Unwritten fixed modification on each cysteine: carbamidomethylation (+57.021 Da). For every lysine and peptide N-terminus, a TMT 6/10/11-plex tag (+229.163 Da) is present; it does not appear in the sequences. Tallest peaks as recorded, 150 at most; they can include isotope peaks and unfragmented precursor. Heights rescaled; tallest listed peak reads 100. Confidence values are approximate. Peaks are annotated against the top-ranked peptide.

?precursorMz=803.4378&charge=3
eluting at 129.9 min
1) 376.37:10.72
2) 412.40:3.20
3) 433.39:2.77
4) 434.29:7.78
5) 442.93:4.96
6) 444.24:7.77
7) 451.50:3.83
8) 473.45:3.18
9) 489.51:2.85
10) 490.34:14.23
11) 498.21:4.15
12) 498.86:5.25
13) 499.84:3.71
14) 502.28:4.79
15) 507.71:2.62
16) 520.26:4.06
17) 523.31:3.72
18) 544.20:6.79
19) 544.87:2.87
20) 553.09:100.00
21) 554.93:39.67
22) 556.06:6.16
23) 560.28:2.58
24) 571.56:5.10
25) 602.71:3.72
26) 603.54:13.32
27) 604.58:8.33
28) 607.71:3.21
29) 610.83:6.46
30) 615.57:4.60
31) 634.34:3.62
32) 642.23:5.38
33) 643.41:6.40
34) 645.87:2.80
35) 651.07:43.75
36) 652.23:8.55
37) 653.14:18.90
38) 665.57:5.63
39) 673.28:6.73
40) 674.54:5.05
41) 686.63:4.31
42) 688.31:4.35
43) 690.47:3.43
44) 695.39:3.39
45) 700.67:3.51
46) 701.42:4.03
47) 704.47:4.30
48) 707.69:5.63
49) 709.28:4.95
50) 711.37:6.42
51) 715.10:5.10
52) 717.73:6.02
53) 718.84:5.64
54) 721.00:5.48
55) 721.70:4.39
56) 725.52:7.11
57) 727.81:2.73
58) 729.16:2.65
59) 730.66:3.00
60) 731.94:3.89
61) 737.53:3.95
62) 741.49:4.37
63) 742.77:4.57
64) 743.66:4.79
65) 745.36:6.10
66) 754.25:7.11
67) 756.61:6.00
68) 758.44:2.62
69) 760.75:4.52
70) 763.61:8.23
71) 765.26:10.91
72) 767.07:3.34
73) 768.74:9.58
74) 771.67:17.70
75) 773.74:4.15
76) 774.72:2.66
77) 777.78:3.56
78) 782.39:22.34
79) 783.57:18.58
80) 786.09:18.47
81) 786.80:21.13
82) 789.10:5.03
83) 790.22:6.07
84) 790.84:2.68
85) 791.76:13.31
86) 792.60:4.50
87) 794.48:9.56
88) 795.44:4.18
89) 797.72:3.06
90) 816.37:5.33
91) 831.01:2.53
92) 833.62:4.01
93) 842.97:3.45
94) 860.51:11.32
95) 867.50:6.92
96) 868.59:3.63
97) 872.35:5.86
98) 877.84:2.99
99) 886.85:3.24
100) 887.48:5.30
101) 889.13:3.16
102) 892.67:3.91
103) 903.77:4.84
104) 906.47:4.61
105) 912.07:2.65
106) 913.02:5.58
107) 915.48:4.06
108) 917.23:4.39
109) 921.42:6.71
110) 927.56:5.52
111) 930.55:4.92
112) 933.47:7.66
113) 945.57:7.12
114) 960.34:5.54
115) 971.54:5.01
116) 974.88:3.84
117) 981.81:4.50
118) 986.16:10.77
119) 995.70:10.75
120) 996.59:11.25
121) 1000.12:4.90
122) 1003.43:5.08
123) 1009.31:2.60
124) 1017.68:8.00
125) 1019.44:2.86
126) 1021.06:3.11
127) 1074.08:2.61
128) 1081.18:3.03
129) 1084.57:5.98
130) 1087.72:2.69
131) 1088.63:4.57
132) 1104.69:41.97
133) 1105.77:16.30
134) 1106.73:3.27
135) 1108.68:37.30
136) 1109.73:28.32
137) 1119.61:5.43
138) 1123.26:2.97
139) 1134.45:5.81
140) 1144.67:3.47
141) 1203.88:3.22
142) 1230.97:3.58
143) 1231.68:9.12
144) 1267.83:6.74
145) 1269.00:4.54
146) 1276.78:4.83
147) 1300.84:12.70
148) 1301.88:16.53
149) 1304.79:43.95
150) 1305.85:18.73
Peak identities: y1+ 376.37 | y2+ 490.34 | y8++ 553.09 | b7++ 554.93 | y3+ or b8++ 603.54 | y10++ 651.07 | b9++ 653.14 | y4+ 674.54 | y12++ 771.67 | y6+ 860.51 | b5+ 867.50 | b5+ iso1 868.59 | b6+ 995.70 | y8+ 1104.69 | y8+ iso1 1105.77 | b7+ 1108.68 | b7+ iso1 1109.73 | y10+ 1300.84 | b9+ 1304.79 | b9+ iso1 1305.85
What it could be:
#1 VDYIM(ox)QLPVPM(ox)DAALNK (firm, 99%)
PTMs: oxidation on M5 and oxidation on M11
Elemental formula: C102[13C]8H180N22[15N]2O31S2
Calculated mass: 2407.2897 Da
Mass error: +0.8 ppm
Explained intensity: 41%
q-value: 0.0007
Order taken from the database: V1-M5, P8-V9, P10-M11, D12-A13, A14-L15

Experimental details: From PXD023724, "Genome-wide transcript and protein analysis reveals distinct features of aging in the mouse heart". Sample source (organism): Mus musculus. Sample details: strain: Diversity Outbred; material: heart; mixed in run: 10 mice of ages 6, 12 and 18 months, both sexes. Digestion protease: trypsin. Acquisition: CID on Orbitrap Fusion. MS2 resolution: low (0.5 m/z tolerance).